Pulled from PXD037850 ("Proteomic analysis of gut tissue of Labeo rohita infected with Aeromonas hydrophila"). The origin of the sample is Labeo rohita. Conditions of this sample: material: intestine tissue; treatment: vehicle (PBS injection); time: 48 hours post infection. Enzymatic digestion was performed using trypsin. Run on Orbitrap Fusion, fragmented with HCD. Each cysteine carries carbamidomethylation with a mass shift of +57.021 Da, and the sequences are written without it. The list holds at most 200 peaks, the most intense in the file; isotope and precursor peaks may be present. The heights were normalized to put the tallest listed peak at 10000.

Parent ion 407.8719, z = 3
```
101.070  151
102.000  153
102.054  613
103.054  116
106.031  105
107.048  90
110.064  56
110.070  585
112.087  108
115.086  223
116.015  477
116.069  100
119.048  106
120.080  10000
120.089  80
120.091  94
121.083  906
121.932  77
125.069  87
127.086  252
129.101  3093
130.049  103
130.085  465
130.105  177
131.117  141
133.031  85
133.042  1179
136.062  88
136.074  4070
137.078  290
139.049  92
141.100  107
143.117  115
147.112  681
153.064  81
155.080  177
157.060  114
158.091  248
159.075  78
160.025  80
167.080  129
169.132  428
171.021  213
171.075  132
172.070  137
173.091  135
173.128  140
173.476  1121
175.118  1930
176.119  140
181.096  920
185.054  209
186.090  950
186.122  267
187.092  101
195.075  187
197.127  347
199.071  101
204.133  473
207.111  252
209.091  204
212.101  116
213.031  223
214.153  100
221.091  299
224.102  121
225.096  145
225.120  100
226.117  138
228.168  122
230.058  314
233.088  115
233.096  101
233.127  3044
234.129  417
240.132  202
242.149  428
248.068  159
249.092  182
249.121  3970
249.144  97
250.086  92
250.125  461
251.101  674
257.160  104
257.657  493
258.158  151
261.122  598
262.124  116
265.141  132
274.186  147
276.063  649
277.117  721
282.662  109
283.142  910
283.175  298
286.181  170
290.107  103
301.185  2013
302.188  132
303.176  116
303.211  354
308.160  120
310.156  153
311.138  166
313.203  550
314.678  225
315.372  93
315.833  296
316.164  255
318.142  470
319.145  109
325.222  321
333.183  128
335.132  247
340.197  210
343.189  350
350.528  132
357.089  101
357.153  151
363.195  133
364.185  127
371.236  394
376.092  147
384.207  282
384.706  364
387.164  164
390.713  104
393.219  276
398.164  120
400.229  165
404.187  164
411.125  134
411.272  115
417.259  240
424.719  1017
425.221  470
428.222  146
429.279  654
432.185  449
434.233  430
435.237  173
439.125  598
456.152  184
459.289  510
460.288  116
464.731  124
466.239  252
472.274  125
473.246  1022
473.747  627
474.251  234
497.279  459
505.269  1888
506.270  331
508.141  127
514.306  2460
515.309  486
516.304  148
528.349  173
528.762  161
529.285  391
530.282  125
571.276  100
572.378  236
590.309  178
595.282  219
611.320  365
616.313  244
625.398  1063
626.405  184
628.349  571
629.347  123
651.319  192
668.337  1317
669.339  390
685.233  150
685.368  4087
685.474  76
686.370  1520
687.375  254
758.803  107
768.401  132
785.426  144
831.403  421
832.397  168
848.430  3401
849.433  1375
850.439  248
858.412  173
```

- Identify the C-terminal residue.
  It is arginine (R).

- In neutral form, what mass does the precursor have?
  Neutral mass = 3 × (m/z − 1.00728) = 1220.594 Da.

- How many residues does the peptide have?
  It has 10 residues.

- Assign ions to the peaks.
  175.12,y1 +R
303.21,y2 +K
417.26,y3 +N
514.31,y4 +P
257.66,y4^2
628.35,y5 +N
314.68,y5^2
685.37,y6 +G
343.19,y6^2
848.43,y7 +Y
424.72,y7^2
473.25,y8^2 +P
315.83,y8^3
277.12,b2 +FE
158.09,y1-NH3
286.18,y2-NH3
400.23,y3-NH3
497.28,y4-NH3
249.14,y4-NH3^2
611.32,y5-NH3
668.34,y6-NH3
831.40,y7-NH3
464.73,y8-NH3^2
528.76,y9-H2O^2
249.12,a2
172.07,internal GN
212.10,internal NP
221.09,internal YG
233.13,internal PY-CO
261.12,internal PY
318.14,internal PYG
335.13,internal YGN
340.20,internal PNK
432.19,internal PYGN
102.05,immonium E
112.09,immonium R-NH3
120.08,immonium F
136.07,immonium Y
121.08,immonium F iso1
137.08,immonium Y iso1
176.12,y1 iso1
234.13,internal PY-CO iso1
250.13,a2 iso1
258.16,y4^2 iso1
262.12,internal PY iso1
316.16,y8^3 iso1
319.15,internal PYG iso1
425.22,y7^2 iso1
473.75,y8^2 iso1
474.25,y8^2 iso2
515.31,y4 iso1
629.35,y5 iso1
669.34,y6-NH3 iso1
686.37,y6 iso1
687.38,y6 iso2
849.43,y7 iso1
850.44,y7 iso2

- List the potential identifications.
  FEPYGNPNKR - confident
Probably co-isolated: CDYCPVKPGK (3+, m/z 408.52): y1 147.11, y2 204.13, b2 276.06, y3 301.19, y4 429.28, b3 439.13, y5 528.35, y6 625.40, y7 785.43